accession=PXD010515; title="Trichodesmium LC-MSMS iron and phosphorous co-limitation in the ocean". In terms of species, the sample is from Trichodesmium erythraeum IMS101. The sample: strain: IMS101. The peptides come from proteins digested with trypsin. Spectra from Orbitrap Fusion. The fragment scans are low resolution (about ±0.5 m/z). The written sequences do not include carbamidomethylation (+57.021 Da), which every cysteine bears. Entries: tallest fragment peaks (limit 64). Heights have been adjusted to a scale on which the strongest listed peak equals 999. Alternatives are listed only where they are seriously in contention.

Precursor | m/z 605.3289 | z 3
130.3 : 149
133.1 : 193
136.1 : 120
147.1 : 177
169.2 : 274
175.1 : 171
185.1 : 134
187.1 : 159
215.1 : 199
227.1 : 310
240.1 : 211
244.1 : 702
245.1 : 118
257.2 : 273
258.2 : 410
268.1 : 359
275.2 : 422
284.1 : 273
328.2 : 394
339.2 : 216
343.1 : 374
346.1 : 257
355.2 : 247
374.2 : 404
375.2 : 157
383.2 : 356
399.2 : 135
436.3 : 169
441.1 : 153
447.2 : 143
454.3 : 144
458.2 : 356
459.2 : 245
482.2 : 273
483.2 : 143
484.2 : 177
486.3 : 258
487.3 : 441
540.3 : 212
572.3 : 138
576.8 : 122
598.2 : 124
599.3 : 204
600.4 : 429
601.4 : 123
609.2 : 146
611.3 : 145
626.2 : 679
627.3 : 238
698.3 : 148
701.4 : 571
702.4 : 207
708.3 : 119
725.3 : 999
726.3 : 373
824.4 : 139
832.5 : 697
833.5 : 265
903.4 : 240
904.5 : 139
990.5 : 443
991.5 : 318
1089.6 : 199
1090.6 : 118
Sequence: DQVDPAVVSAMTLLVQK, 99%
Modified residues: none; Precursor error: -0.4 ppm; Backbone bonds with an ion: 14 of 16; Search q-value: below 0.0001; Protein match: Photosystem I assembly BtpA (Tery_4795, Q10VH8); Taxon: Trichodesmium erythraeum; Neutral mass: 1812.965 Da; Order not shown by the fragments: D1-Q2, P5-A6
What each peak is:
147.1 y1
275.2 y2
374.2 y3
487.3 y4
600.4 y5
701.4 y6
832.5 y7
903.4 y8
990.5 y9
1089.6 y10
244.1 b2
343.1 b3
458.2 b4
626.2 b6
725.3 b7
824.4 b8
257.2 y2-H2O
258.2 y2-NH3
441.1 b4-NH3
609.2 b6-NH3
708.3 b7-NH3
447.2 b9-H2O(2+)
598.2 a6
601.4 y5+i
627.3 b6+i
702.4 y6+i
726.3 b7+i
833.5 y7+i
904.5 y8+i
991.5 y9+i
1090.6 y10+i